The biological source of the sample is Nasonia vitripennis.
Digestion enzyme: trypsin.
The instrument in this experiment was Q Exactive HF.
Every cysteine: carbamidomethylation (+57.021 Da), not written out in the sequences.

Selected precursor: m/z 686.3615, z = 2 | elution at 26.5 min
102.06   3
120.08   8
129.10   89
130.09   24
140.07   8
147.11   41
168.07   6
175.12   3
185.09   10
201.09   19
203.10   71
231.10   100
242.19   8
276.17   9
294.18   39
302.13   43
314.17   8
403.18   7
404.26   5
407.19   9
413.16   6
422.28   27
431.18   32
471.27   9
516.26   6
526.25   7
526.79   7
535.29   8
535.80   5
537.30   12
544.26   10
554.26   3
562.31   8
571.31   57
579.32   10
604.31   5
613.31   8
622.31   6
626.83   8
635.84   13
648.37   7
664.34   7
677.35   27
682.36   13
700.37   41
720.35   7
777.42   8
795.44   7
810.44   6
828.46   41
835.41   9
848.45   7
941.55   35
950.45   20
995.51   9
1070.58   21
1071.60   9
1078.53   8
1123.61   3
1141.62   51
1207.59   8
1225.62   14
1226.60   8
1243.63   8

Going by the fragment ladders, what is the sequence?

Converting the precursor at m/z 686.3615 (2+) to neutral mass gives 1370.708 Da.

y ions, from the C-terminus, starting at water plus a proton (19.018):
y1 147.11: +128.09 = K
y2 294.18: +147.07 = F
y3 422.28: +128.10 = K
y4 537.30: +115.02 = D
y5 700.37: +163.07 = Y
y6 828.46: +128.09 = K
y7 941.55: +113.09 = L/I
y8 1070.58: +129.03 = E
y9 1141.62: +71.04 = A
From the end of the y ladder to the whole peptide (MH+): 230.10 = possibly E + T, or M + V

b ions read from the N-terminal end; the starting point is a proton (1.007):
b2 231.10: +230.09 = possibly E + T, or M + V
b3 302.13: +71.03 = A
b4 431.18: +129.05 = E
b5 544.26: +113.08 = L/I
b7 835.41: +291.15 = possibly K + Y
b8 950.45: +115.04 = D
b9 1078.53: +128.08 = K
b10 1225.62: +147.09 = F
Spacing between the final b ion and MH+ minus water: 128.09 = K

Putting the steps together: (230.09 Da)AELKYDKFK. This is not a full sequence. Mass does not tell L from I, so L stands for either.

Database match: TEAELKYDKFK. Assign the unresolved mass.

230.09 = TE (calculated 230.090)
Total: 1370.708 Da calculated, 1370.708 Da from the precursor.

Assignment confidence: secure, 99%
Peaks accounted for: 102.06 = immonium E; 120.08 = immonium F; 129.10 = y1-H2O; 130.09 = y1-NH3; 147.11 = y1; 201.09 = internal-EA; 203.10 = a2; 231.10 = b2; 242.19 = internal-LK; 276.17 = y2-H2O; 294.18 = y2; 302.13 = b3; 314.17 = internal-AEL; 403.18 = a4; 404.26 = y3-H2O; 407.19 = internal-KYD; 413.16 = b4-H2O; 422.28 = y3; 431.18 = b4; 471.27 = y7^2; 516.26 = a5; 526.25 = b5-H2O; 526.79 = y8-H2O^2; 535.29 = internal-KYDK; 535.80 = y8^2; 537.30 = y4; 544.26 = b5; 554.26 = internal-YDKF; 562.31 = y9-H2O^2; 571.31 = y9^2; 604.31 = b10-H2O^2; 613.31 = b10^2; 626.83 = y10-H2O^2; 635.84 = y10^2; 677.35 = prec-H2O^2; 682.36 = y5-H2O; 700.37 = y5; 810.44 = y6-H2O; 828.46 = y6; 835.41 = b7; 941.55 = y7; 950.45 = b8; 1070.58 = y8; 1078.53 = b9; 1123.61 = y9-H2O; 1141.62 = y9; 1207.59 = b10-H2O; 1225.62 = b10